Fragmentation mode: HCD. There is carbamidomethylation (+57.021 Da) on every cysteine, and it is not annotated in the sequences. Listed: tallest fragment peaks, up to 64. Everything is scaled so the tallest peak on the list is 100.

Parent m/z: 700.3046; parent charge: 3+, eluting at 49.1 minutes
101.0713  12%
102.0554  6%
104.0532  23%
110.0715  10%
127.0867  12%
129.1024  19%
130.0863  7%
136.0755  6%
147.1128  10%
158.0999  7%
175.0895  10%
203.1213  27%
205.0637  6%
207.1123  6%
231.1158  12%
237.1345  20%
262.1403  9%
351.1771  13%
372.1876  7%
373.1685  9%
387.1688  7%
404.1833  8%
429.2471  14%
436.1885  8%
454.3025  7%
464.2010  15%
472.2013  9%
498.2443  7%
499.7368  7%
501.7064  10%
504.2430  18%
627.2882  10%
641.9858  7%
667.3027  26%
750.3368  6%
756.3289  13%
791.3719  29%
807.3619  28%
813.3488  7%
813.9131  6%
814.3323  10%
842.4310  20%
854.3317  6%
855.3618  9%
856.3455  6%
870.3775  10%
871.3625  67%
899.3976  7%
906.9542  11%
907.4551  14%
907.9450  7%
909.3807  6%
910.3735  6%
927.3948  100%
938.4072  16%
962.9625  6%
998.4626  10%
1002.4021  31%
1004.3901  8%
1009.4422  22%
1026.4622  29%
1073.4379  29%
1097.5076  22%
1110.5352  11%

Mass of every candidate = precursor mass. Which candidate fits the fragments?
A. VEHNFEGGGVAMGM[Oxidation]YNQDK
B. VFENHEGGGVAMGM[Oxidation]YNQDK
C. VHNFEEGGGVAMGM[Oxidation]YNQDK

Answer C: VHNFEEGGGVAMGM[Oxidation]YNQDK. Series b and y, matched ions: 19 for A, 19 for B and 22 for C.

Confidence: high
Ions assigned: y1 = 147.1128 | y2 = 262.1403 | y4 = 504.2430 | y5 = 667.3027 | y6 = 814.3323 | y7 = 871.3625 | y7++ = 436.1885 | y8 = 1002.4021 | y8++ = 501.7064 | y9 = 1073.4379 | b2 = 237.1345 | b3 = 351.1771 | b4 = 498.2443 | b5 = 627.2882 | b6 = 756.3289 | b7 = 813.3488 | b8 = 870.3775 | b9 = 927.3948 | b9++ = 464.2010 | b10 = 1026.4622 | b11 = 1097.5076 | b16++ = 855.3618 | y1-H2O = 129.1024 | y1-NH3 = 130.0863 | y3-H2O = 372.1876 | y3-NH3 = 373.1685 | y6-CH4SO = 750.3368 | y7-CH4SO = 807.3619 | y7-NH3 = 854.3317 | y7-CH4SO++ = 404.1833 | y8-CH4SO = 938.4072 | b9-H2O = 909.3807 | b9-NH3 = 910.3735 | b10-NH3 = 1009.4422 | a9 = 899.3976 | a10 = 998.4626 | internal GM[Oxidation] = 205.0637 | Q immonium = 101.0713 | E immonium = 102.0554 | M immonium = 104.0532 | H immonium = 110.0715 | Y immonium = 136.0755